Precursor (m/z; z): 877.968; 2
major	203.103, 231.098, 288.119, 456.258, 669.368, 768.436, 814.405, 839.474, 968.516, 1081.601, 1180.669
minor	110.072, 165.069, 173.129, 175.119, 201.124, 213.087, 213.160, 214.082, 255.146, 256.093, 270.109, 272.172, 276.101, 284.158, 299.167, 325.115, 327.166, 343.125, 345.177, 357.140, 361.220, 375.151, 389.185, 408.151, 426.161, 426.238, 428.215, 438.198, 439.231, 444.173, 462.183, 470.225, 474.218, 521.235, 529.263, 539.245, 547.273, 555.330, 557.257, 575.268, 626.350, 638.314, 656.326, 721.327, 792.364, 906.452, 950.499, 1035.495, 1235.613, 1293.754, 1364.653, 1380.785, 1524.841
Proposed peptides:
#1 TEGSSIVIEAVNVPSPR, near certain
Modifications: none; Calculated mass: 1753.9210 Da; Intensity explained: 76%; Order taken from the database: T1-E2, P14-S15
Peak assignments: y10 1081.601, y11 1180.669, y9 968.516, y4 456.258, y8 839.474, b2 231.098, y6 669.368, y7 768.436, a2 203.103, b3 288.119, y12 1293.754, y1 175.119, b6-18 557.257, y2-17 255.146, y5 555.330, y4-17 439.231, b5-18 444.173, y13 1380.785, y2 272.172, b4-18 357.140, b4 375.151, a6 547.273, b7-18 656.326, internal-SI 201.124, y15 1524.841, b6 575.268, internal-VPS 284.158, b3-18 270.109, y9-18 950.499, internal-IV 213.160, internal-GSSI 345.177, b2-18 213.087, b5 462.183, internal-SI-28 173.129

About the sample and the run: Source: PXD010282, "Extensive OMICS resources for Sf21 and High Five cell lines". Species listed for the study: Spodoptera frugiperda and Trichoplusia ni. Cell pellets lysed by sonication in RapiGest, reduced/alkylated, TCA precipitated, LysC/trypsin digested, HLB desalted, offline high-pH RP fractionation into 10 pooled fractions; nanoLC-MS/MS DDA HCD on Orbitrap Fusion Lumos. Sample details: strain: Sf21; material: cells; extract: tryptic peptides, high pH reversed-phase prefractionated; method: MaxQuant Andromeda peak list, HCD FTMS. The protease used was trypsin. Fragments with a clear isotope pattern were recalculated as singly charged ions.